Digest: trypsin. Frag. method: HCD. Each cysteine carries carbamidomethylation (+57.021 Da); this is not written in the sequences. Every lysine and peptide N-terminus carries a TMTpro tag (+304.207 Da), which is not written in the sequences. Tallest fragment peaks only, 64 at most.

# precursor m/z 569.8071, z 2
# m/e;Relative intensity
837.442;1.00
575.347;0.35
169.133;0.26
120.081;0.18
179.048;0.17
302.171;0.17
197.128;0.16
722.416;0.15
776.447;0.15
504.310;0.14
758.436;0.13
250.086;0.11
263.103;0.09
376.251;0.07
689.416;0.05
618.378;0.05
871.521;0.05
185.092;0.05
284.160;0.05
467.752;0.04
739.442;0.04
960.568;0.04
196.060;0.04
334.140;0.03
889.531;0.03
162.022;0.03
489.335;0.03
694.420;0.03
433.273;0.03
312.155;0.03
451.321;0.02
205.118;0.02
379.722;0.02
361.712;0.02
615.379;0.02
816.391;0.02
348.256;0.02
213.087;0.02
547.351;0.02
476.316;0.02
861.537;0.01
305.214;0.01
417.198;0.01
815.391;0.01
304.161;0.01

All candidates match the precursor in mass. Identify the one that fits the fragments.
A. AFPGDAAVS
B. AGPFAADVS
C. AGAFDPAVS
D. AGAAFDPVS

Choose D, AGAAFDPVS. Matched b and y ions: 2 for A, 3 for B, 4 for C and 9 for D.

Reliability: 99%
Matched peaks: 837.44 b6, 575.35 b4, 169.13 PV-CO internal, 120.08 immonium F, 302.17 y3, 197.13 PV internal, 722.42 b5, 504.31 b3, 263.10 FD internal, 376.25 b1, 185.09 DP-CO internal, 284.16 y3-H2O, 334.14 AFD internal, 694.42 a5, 433.27 b2, 312.16 DPV internal, 205.12 y2, 348.26 a1, 213.09 DP internal, 547.35 a4, 476.32 a3, 305.21 cleaved tag, 417.20 y4